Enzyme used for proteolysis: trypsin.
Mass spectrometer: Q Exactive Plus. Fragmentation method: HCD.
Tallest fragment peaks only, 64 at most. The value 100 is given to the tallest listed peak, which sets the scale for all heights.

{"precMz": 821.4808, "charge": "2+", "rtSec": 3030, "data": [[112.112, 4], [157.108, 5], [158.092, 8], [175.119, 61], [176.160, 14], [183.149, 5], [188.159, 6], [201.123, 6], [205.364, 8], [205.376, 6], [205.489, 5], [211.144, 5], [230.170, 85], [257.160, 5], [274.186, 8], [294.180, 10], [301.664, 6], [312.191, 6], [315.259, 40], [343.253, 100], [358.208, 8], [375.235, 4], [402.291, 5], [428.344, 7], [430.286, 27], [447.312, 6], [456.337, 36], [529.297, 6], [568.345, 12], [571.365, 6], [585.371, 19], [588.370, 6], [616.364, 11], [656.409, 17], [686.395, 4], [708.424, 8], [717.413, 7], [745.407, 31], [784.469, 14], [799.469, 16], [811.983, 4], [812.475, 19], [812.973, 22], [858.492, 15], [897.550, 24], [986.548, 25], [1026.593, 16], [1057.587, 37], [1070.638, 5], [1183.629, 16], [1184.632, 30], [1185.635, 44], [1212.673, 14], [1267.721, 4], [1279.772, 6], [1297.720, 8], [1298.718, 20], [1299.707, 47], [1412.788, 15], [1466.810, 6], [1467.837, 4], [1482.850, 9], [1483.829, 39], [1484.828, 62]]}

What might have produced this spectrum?
[TMT6plex]-LSWELQAPLTVR (prob. 0.99)

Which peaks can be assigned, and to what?
175.119  y(1)
274.186  y(2)
375.235  y(3)
585.371  y(5)
656.409  y(6)
784.469  y(7)
897.550  y(8)
1026.593  y(9)
1212.673  y(10)
1299.707  y(11)
343.253  b(1)
430.286  b(2)
616.364  b(3)
745.407  b(4)
858.492  b(5)
986.548  b(6)
1057.587  b(7)
1267.721  b(9)
1467.837  b(11)
157.108  y(1)-H2O
158.092  y(1)-NH3
257.160  y(2)-NH3
358.208  y(3)-NH3
568.345  y(5)-NH3
315.259  a(1)
402.291  a(2)
588.370  a(3)
717.413  a(4)
812.475  parent-H2O^2
812.973  parent-NH3^2
183.149  internal PL-CO
201.123  internal TV
211.144  internal PL
294.180  internal PLT-H2O
312.191  internal PLT
230.170  tag ion

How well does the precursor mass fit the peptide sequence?
Theoretical m/z 821.4799; mass error +1.1 ppm.

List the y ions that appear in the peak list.
y1, y2, y3, y5, y6, y7, y8, y9, y10 and y11.